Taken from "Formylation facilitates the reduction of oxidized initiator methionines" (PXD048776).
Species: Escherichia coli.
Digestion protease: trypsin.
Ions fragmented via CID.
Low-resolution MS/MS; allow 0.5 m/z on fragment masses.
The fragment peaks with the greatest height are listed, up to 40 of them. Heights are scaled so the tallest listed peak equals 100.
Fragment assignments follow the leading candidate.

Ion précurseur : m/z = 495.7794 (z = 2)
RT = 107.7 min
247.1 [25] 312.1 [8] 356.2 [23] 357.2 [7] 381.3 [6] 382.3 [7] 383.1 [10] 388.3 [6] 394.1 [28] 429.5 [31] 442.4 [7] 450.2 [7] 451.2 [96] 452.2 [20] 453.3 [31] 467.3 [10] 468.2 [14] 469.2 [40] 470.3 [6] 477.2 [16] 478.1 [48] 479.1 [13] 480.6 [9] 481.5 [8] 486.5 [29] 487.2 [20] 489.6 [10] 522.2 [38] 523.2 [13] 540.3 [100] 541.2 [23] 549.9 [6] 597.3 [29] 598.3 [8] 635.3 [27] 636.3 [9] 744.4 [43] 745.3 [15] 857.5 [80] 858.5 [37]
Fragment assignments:
mz,ion
247.1,y2
394.1,y3
451.2,y4
522.2,y5
635.3,y6
356.2,b3
469.2,b4
540.3,b5
597.3,b6
744.4,b7
857.5,b8
357.2,b3 isotope
452.2,y4 isotope
470.3,b4 isotope
523.2,y5 isotope
541.2,b5 isotope
598.3,b6 isotope
636.3,y6 isotope
745.3,b7 isotope
858.5,b8 isotope
Proposed peptide: ILELAGFLD
Confidence: 99%
Modified residues: none | Chemical formula: C47H75N9O14 | Calculated monoisotopic mass: 989.5433 Da | Mass error: +0.9 ppm | Cleavages seen: 6 of 8 | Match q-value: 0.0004 | From protein: Elongation factor Tu (tufA, P0A6N3) | Taxon: Escherichia coli | Neutral mass: 989.544 Da | Specificity: one end was not made by the enzyme